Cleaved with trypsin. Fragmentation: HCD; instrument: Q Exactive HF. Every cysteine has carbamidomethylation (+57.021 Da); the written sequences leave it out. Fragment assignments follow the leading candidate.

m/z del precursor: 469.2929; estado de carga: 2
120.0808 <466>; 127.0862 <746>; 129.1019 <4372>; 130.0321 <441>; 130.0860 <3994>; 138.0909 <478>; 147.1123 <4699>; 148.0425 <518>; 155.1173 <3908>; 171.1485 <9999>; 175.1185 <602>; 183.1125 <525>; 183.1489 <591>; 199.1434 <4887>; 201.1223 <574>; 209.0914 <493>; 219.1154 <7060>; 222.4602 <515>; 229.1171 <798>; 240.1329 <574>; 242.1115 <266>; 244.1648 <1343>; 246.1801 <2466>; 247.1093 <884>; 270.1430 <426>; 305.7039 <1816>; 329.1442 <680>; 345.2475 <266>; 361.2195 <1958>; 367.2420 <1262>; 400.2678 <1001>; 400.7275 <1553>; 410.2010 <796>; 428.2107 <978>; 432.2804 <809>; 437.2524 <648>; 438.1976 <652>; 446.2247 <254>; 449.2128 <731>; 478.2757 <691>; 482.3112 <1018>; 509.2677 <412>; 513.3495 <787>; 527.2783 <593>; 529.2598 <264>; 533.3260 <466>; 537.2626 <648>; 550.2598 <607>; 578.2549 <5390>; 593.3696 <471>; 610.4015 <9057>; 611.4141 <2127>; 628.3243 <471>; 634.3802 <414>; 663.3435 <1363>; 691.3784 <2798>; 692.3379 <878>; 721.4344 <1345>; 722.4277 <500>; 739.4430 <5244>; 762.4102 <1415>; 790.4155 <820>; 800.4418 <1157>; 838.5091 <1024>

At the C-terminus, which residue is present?
Lysine (K)

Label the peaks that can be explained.
147.1123 y1 +K
244.1648 y2 +P
400.2678 y3 +R
513.3495 y4 +I
610.4015 y5 +P
305.7039 y5++
739.4430 y6 +E
838.5091 y7 +V
199.1434 b2 +VV
129.1019 y1-H2O
130.0860 y1-NH3
593.3696 y5-NH3
721.4344 y6-H2O
361.2195 y6-H2O++
171.1485 a2
201.1223 internal VE-CO
229.1171 internal VE
367.2420 internal PIR

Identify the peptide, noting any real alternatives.
VVEPIRPK
Match confidence: high, 99%

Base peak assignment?
The m/z 171.1485 peak is a2, meaning the first 2 residues (VV), charge 1+, minus CO.

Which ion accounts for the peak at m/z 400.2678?
The annotation at m/z 400.2678 is y3, which stands for the last 3 residues (RPK), charge 1+.